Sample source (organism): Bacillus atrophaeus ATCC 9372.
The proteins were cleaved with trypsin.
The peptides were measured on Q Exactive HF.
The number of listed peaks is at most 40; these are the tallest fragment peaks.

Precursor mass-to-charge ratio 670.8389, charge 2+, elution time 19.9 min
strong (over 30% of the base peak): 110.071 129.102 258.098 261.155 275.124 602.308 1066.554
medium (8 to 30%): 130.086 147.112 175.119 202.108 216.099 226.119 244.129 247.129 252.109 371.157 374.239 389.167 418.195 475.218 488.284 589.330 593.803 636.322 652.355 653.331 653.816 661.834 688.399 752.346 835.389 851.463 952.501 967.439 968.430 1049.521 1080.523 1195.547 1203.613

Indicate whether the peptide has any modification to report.
No, none.

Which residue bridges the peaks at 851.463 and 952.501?
Difference 101.038, in line with threonine (T) (residue mass 101.048).

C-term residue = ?
K, lysine.

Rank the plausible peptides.
HHNTYVTNLNK (0.99)

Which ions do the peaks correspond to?
y1 = 147.112; y2 = 261.155; y3 = 374.239; y4 = 488.284; y5 = 589.330; y6 = 688.399; y7 = 851.463; y8 = 952.501; y9 = 1066.554; y10 = 1203.613; y10++ = 602.308; b2 = 275.124; b3 = 389.167; b6 = 752.346; b8 = 967.439; b9 = 1080.523; y1-H2O = 129.102; y1-NH3 = 130.086; y2-NH3 = 244.129; y9-NH3 = 1049.521; b3-H2O = 371.157; b7-H2O = 835.389; b7-H2O++ = 418.195; b8-H2O++ = 475.218; a2 = 247.129; parent-H2O++ = 661.834; int. NT = 216.099; int. HN = 252.109; H immonium = 110.071

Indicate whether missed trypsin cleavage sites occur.
The peptide contains none.

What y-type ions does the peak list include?
y1, y2, y3, y4, y5, y6, y7, y8, y9 and y10.